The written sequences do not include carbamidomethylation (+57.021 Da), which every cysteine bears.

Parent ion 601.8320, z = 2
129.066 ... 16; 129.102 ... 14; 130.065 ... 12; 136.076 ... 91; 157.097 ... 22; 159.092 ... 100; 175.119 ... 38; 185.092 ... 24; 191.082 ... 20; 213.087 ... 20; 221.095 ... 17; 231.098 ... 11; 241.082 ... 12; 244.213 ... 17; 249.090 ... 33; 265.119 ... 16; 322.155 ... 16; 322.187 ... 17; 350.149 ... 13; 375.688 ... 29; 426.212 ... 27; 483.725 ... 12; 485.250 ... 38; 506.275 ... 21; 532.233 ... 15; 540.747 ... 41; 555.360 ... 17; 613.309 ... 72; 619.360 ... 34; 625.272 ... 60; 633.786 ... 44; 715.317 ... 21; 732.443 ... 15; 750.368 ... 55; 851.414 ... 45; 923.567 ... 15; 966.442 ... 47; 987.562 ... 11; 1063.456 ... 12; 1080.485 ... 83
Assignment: TNGPTLLIM[Oxidation]AR, probable, 90%
Monoisotopic mass: 1201.6489 Da
Mass error: +0.5 ppm
Precursor neutral mass: 1201.649 Da
Order not fixed by the main ion series: T1-N2, G3-T5, I8-A10
Ion assignments: y1 (175.119) | y5 (619.360) | y4 (506.275) | y5-64 (555.360) | y9-64 (923.567) | y6 (732.443) | y9 (987.562)

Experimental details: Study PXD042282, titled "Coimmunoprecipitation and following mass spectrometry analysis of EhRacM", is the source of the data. Biological source: Entamoeba histolytica HM-1:IMSS. Experimental condition: strain: HM-1:IMSS; material: trophozoites; genotype: HA-EhRacM overexpression; treatment: DSP crosslinking; medium: BIS medium; extract: anti-HA co-immunoprecipitation eluate. The protease here was trypsin. Run on Orbitrap Fusion Lumos.